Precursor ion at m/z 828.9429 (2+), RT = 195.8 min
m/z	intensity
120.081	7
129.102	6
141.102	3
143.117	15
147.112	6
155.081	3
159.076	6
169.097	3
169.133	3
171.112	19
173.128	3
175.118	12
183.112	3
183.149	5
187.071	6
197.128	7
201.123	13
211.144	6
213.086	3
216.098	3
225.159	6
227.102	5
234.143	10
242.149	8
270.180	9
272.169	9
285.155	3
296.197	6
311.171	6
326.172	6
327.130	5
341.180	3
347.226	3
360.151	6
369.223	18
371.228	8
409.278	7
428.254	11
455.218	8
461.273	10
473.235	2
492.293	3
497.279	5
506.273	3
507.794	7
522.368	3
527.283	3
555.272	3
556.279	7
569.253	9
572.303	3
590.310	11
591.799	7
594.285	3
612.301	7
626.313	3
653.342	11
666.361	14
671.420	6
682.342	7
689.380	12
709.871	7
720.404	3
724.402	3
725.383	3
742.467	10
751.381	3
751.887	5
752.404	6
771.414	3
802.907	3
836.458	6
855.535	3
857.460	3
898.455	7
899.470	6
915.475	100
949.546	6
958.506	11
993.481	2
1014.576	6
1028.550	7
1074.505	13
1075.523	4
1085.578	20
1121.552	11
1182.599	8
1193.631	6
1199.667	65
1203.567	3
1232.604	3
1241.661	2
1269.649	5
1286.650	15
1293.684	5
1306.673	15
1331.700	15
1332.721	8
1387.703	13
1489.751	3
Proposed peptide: GLVTSNGLPEVENLSK (firm)
Mods: none
Species: Homo sapiens
Precursor neutral mass: 1655.871 Da
Order not shown by the fragments: G1-L2, S5-N6, P9-E10
Identified fragments: 915.475 (y8), 1085.578 (y10), 171.112 (b2), 143.117 (a2), 1286.650 (y12), 1387.703 (y13), 689.380 (y6), 590.310 (y5), 234.143 (y2), 461.273 (y4), 270.180 (b3), 569.253 (int. PEVEN), 1182.599 (y11-NH3), 371.228 (b4), 591.799 (y11-NH3^2), 612.301 (b7-NH3), 898.455 (y8-NH3), 1028.550 (y9), 682.342 (int. PEVENL), 360.151 (int. TSNG), 326.172 (int. PEV), 129.102 (y1-H2O), 147.112 (y1), 725.383 (b8-NH3), 555.272 (b6-NH3), 347.226 (y3), 572.303 (b6), 724.402 (b8-H2O), 506.273 (y9-NH3^2), 285.155 (int. NGL)

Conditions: Organism(s): Homo sapiens. Sample details: strain: K562; treatment: none (nuclear proteome); extract: nuclear extract, FASP digest; method: label-free, SAX fractionation; fraction: SAX pH 11. Fragmentation | HCD.